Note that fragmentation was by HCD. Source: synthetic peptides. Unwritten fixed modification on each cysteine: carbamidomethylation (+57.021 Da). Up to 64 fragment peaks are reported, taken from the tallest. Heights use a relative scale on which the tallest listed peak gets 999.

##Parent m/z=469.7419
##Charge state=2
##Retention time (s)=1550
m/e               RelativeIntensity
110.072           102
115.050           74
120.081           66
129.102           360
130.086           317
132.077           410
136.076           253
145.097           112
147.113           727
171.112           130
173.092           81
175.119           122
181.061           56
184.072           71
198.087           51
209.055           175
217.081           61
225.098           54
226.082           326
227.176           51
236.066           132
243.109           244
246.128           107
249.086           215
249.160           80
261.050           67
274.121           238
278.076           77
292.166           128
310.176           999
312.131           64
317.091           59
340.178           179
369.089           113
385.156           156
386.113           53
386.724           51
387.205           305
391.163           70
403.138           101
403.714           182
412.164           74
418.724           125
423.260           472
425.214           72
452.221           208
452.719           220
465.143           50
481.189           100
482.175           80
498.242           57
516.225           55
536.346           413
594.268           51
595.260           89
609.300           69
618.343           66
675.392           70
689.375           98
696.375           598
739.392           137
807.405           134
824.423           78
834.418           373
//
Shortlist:
1) NQCLLYK, 99%
Chemical formula: C41H67N11O12S; Calculated monoisotopic mass: 937.4691 Da; Neutral mass: 937.469 Da; Order not shown by the fragments: N1-Q2
Peak annotations: y1-H2O = 129.102, y1-NH3 = 130.086, imm(Y) = 136.076, y1 = 147.113, b2-H2O = 225.098, b2-NH3 = 226.082, internal-LL = 227.176, b2 = 243.109, internal-CL-CO = 246.128, internal-CL = 274.121, y2-H2O = 292.166, y2 = 310.176, y5-NH3^2+ = 340.178, b3-NH3 = 386.113, internal-CLL = 387.205, b3 = 403.138, y3 = 423.260, b4 = 516.225, y4 = 536.346, y5 = 696.375, y6-NH3 = 807.405